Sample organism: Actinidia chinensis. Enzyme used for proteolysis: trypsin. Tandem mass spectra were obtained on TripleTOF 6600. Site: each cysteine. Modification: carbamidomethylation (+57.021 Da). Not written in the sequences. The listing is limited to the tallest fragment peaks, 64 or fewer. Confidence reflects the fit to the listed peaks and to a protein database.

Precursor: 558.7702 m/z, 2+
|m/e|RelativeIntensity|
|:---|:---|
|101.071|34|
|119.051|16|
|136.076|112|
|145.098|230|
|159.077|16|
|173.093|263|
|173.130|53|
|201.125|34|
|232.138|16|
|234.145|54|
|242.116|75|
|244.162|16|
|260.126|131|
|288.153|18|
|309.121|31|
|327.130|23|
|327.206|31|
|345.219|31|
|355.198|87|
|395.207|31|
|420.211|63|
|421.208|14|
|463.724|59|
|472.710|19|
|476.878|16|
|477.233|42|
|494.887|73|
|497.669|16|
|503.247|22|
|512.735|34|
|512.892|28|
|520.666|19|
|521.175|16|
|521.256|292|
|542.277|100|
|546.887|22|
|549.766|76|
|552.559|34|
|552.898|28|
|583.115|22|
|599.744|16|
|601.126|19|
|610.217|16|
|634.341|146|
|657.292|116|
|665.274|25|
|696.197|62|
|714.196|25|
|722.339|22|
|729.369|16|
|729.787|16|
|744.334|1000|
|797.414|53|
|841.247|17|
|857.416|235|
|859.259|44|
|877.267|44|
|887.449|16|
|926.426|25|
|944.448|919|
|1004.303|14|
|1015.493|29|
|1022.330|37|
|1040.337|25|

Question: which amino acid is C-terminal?
R, that is, arginine.

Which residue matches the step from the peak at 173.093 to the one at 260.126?
Delta = 87.033; match: serine (S) (residue mass 87.032).

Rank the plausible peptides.
  TASISDFYGR (almost certain)

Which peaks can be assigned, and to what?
{"232.138": "y2", "395.207": "y3", "542.277": "y4", "657.292": "y5", "744.334": "y6", "857.416": "y7", "944.448": "y8", "1015.493": "y9", "173.093": "b2", "260.126": "b3", "722.339": "b7", "420.211": "y7-H2O^2", "926.426": "y8-H2O", "463.724": "y8-H2O^2", "242.116": "b3-H2O", "355.198": "b4-H2O", "145.098": "a2", "549.766": "p-H2O^2", "159.077": "int(AS)", "173.130": "int(SI-CO)", "201.125": "int(SI)", "136.076": "imm. Y"}

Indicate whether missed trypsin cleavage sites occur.
Count: 0.

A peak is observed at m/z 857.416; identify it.
The peak at m/z 857.416 is y7: the last 7 residues (ISDFYGR), charge 1+.

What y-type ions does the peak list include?
y2, y3, y4, y5, y6, y7, y8 and y9.

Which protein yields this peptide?
glutamate--tRNA ligase (CEY00_Acc18768, A0A2R6QIG1), residues 62 to 71; the same sequence is also encoded elsewhere (other genes: 1).